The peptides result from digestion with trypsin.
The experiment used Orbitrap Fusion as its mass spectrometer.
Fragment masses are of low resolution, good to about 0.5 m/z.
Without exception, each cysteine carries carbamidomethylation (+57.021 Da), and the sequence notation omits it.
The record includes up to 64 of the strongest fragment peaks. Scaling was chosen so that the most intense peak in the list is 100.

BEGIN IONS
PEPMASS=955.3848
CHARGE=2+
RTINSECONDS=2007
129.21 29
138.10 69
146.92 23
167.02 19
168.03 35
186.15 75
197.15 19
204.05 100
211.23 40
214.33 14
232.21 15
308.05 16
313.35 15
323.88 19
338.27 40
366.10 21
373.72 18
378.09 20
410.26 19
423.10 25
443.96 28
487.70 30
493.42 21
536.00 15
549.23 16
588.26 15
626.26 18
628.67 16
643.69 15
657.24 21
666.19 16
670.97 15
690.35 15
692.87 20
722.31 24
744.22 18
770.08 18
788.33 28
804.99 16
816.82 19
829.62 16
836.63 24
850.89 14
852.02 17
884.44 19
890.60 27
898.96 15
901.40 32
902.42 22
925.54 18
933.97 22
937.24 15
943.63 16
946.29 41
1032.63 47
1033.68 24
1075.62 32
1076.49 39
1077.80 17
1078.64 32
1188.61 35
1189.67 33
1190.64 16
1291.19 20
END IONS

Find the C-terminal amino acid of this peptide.
Arginine, symbol R.

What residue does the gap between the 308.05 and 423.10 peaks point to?
The gap amounts to 115.05; the matching residue is aspartate (D) at residue mass 115.03.

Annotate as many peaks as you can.
y(2) (232.21); y(7) (788.33); y(8) (901.40); y(9) (1032.63); y(11) (1188.61); b(2) (308.05); b(3) (423.10); b(6) (722.31); y(8)-NH3 (884.44); precursor-H2O 2+ (946.29); y(8) 13C (902.42); y(9) 13C (1033.68); y(11) 13C (1189.67)

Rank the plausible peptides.
FCDSPDGVMLCGSHDGR (confidence 0.99)